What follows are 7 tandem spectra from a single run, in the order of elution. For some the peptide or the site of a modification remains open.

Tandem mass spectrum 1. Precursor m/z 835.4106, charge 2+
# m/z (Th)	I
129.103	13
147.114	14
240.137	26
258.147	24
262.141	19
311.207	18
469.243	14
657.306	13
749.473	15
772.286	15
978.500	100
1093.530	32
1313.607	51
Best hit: LGSVGYDPNEKTFDK, 90%
Chemical formula: C74H112N18O26
Protein: Propionyl-CoA carboxylase alpha chain, mitochondrial (PCCA, P05165)
Ions assigned:
129.103  y1-H2O
147.114  y1
240.137  b3-H2O
258.147  b3
262.141  y2
469.243  int PNEK
657.306  y11++
978.500  y8
1093.530  y9
1313.607  y11

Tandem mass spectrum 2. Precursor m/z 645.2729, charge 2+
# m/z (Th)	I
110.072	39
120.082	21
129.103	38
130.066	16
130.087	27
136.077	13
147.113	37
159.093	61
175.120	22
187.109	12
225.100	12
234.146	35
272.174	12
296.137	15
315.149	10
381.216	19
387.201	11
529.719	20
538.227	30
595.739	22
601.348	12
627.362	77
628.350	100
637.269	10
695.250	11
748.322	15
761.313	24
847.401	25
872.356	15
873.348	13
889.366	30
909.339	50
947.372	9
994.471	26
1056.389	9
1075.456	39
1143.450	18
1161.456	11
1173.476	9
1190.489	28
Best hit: VDWQENDFSK plus a sodium ion in place of a proton (+21.982 Da), site not determined, 90%
Protein: Acetyl-CoA carboxylase 1 (ACACA, Q13085)
Ions assigned:
120.082  immonium F
129.103  y1-H2O
130.087  y1-NH3
147.113  y1
159.093  immonium W
187.109  a2
234.146  y2
315.149  int WQ
381.216  y3
529.719  y8-NH3++
538.227  y8++
595.739  y9++
761.313  y6
872.356  y7-NH3
889.366  y7
909.339  b7
1056.389  b8
1075.456  y8
1143.450  b9
1190.489  y9

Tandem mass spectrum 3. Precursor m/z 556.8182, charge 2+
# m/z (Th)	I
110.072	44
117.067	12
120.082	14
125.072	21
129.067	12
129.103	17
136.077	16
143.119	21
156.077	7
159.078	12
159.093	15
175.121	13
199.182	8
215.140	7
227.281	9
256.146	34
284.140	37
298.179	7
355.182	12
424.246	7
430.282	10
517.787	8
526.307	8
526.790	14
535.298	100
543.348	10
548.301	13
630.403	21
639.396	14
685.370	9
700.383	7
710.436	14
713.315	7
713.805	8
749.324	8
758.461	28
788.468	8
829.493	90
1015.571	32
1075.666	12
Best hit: PWAQTVVVGR, 99%
Chemical formula: C51H81N15O13
Protein: Acetyl-CoA carboxylase 1 (ACACA, Q13085)
Ions assigned:
159.093  immonium W
175.121  y1
256.146  a2
284.140  b2
355.182  b3
430.282  y4
548.301  precursor-NH3++
630.403  y6
758.461  y7
829.493  y8
1015.571  y9

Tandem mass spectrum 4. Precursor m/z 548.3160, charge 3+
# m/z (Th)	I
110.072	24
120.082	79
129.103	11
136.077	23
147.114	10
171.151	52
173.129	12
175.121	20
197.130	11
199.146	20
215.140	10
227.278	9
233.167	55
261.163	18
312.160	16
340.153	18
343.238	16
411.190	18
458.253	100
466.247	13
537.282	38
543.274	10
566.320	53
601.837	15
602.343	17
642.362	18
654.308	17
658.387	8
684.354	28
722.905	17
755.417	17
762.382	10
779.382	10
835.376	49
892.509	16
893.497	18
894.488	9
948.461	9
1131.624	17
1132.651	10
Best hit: unassigned

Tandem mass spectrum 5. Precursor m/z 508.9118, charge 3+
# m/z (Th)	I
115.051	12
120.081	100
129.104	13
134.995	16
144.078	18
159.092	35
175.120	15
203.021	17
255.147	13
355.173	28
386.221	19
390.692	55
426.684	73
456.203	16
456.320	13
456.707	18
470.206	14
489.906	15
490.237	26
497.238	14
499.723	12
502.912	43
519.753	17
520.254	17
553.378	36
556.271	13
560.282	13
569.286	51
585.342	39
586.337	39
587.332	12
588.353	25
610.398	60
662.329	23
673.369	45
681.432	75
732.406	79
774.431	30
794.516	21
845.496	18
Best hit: GGSWVVIDSSINPR with a calcium ion in place of two protons (+37.947 Da); the site is not settled, 90%
Protein: Acetyl-CoA carboxylase 1 (ACACA, Q13085)
Ions assigned:
115.051  b2
159.092  immonium W
175.120  y1
255.147  y2-NH3
386.221  y3
489.906  y13+++
490.237  y13+++ isotope
502.912  precursor-H2O+++
519.753  y9++
520.254  y9++ isotope
560.282  y10-H2O++
569.286  y10++
586.337  y5
662.329  y11++
673.369  y6

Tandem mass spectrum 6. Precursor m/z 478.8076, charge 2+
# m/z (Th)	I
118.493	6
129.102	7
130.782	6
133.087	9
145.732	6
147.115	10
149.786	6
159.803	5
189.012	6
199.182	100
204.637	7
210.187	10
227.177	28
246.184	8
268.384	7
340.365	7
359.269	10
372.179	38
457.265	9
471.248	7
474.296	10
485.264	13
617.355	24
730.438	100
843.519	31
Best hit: LLLE(me)DLVK, 85% or another sequence or form, 15%
Chemical formula: C45H81N9O13
Protein: Acetyl-CoA carboxylase 1 (ACACA, Q13085)
Ions assigned:
129.102  y1-H2O
147.115  y1
199.182  a2
227.177  b2
246.184  y2
359.269  y3
372.179  int LE(me)D
457.265  y4-NH3
471.248  int E(me)DLV
474.296  y4
485.264  int LLE(me)D
617.355  y5
730.438  y6
843.519  y7

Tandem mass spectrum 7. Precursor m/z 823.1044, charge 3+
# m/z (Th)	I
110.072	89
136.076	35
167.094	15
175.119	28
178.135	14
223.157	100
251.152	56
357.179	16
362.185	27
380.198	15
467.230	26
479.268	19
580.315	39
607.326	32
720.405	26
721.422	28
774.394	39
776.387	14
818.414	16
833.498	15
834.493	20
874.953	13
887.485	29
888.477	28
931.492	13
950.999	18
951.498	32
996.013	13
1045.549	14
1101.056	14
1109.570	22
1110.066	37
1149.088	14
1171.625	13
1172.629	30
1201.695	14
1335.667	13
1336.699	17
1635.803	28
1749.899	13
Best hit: HIEVQILGDQYGNILH(cam)LYER, 90%
Chemical formula: C111H171N31O33
Protein: Pyruvate carboxylase, mitochondrial (PC, P11498)
Ions assigned:
110.072  immonium H
136.076  immonium Y
175.119  y1
223.157  a2
251.152  b2
357.179  int EVQ
362.185  b3-H2O
380.198  b3
467.230  y3
479.268  b4
580.315  y4
607.326  b5
720.405  b6
774.394  y5
833.498  b7
887.485  y6
1171.625  y9
1335.667  b12-H2O

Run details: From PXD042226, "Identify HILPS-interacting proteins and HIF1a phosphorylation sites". The sample material stems from Homo sapiens. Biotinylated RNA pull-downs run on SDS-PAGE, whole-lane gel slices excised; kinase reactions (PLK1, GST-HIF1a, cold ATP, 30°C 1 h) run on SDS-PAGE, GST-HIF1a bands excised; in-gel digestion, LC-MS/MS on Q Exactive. Conditions of this sample: material: RNA pull-down eluate; treatment: bait: biotinylated antisense HILPS RNA (control). Proteins were digested with trypsin. Fragmentation by HCD; spectra measured on Q Exactive.